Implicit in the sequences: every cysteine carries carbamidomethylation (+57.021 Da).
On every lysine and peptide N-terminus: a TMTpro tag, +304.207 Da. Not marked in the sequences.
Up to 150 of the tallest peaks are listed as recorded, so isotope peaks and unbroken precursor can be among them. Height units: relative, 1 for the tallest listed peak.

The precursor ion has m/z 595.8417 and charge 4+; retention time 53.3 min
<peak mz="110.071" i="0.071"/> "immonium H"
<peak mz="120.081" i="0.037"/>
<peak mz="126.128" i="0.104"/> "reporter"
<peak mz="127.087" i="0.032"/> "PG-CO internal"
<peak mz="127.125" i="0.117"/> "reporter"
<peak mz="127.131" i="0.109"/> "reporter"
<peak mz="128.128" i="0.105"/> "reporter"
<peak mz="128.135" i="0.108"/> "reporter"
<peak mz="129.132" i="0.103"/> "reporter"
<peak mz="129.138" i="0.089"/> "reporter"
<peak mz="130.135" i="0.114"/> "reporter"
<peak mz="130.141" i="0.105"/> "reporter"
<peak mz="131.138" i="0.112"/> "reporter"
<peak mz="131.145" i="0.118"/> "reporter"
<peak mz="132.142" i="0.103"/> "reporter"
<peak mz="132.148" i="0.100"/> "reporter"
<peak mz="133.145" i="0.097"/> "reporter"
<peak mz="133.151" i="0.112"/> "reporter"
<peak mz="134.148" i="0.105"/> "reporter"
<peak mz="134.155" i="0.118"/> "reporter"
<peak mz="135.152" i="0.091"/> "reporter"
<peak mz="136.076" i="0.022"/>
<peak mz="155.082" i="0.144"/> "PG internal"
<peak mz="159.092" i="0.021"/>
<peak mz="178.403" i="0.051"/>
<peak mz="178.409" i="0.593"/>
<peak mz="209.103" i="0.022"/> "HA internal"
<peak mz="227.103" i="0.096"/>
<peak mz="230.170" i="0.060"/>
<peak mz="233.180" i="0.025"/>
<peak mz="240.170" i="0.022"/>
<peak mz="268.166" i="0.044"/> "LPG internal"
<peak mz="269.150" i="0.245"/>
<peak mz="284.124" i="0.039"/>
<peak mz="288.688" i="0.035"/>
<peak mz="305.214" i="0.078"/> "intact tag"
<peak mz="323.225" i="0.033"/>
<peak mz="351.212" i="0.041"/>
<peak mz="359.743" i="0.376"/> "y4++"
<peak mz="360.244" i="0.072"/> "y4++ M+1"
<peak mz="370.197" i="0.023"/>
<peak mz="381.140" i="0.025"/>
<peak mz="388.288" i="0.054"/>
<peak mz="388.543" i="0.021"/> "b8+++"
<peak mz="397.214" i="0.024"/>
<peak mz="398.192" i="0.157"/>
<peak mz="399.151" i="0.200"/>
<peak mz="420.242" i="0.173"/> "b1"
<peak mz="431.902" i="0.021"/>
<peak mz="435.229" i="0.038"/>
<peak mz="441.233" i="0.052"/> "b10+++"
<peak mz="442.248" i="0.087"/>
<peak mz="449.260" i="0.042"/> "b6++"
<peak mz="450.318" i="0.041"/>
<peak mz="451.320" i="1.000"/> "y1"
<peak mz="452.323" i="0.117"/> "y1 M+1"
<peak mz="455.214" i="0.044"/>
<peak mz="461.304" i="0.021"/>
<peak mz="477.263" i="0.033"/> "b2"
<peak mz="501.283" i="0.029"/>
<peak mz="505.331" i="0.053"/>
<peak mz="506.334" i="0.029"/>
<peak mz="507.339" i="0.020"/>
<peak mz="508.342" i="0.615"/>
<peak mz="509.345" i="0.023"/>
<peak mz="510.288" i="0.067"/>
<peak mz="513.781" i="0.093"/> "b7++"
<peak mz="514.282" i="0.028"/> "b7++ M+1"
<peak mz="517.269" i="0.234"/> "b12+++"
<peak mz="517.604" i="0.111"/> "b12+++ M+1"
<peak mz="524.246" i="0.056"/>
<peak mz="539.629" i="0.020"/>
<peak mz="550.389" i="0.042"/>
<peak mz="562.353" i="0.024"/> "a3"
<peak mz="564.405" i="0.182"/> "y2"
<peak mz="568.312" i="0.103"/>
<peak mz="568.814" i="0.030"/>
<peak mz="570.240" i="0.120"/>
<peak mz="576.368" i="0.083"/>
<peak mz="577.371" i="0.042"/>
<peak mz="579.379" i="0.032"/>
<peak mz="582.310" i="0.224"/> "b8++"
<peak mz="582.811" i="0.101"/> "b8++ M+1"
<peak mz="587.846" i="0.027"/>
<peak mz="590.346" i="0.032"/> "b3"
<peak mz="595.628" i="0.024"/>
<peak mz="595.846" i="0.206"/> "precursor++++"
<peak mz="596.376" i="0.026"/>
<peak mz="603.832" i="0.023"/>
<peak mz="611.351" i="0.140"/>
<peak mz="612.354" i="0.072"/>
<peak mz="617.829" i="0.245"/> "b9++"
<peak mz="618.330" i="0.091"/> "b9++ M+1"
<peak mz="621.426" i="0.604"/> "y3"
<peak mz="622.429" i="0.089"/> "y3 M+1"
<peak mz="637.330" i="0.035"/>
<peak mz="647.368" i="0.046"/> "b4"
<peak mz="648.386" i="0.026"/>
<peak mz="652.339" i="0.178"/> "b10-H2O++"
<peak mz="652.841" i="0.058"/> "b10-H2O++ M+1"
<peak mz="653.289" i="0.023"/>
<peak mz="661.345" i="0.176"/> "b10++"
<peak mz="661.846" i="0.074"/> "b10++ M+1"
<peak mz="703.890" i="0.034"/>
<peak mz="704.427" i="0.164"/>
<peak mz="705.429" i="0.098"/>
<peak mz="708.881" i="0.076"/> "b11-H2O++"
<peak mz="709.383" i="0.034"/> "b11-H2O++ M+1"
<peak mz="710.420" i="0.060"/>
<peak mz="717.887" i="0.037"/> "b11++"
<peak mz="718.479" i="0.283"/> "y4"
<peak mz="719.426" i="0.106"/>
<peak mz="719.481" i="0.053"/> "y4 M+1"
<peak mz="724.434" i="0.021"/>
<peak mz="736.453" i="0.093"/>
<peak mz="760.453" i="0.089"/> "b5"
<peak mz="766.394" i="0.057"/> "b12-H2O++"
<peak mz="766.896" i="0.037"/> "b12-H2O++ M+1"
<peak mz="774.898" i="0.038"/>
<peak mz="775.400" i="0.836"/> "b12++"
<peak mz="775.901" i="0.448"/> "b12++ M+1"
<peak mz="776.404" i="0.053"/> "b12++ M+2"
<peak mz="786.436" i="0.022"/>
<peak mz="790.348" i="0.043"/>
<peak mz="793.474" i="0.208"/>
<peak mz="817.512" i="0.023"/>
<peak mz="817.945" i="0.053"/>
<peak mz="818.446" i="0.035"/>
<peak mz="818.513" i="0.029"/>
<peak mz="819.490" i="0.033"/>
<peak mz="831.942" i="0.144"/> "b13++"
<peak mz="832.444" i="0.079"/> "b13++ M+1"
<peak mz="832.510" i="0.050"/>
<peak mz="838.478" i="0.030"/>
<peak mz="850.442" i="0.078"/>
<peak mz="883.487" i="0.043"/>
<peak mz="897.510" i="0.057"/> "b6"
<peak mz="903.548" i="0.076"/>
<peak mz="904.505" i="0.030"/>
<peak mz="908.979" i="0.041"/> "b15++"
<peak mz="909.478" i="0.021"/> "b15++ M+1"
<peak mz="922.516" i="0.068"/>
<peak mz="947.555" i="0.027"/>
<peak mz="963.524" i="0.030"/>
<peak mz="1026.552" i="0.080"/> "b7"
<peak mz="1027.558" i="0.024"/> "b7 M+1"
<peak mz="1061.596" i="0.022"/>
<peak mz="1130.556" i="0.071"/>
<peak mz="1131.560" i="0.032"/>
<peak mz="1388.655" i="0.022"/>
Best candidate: N(deam)GIGIHEHASIDLPGIK (prob. 99%)
Theoretical neutral mass: 2379.3407 Da
Share of listed intensity explained: 63%
Protein: DNA damage-binding protein 1 (DDB1, Q16531)
Measured neutral mass: 2379.338 Da
Residues whose order the peaks leave open: none

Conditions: Biological source: Homo sapiens. Conditions of this sample: strain: HCT116; material: cell lysate; extract: soluble fraction after 48-58 °C heat gradient; multiplexed treatments: water control, O-acetyl-ADP-ribose, ADP-ribose, nicotinamide, NAD, AMP (1 mM each). The digestion used trypsin. MS instrument: Orbitrap Fusion Lumos | fragmentation: HCD.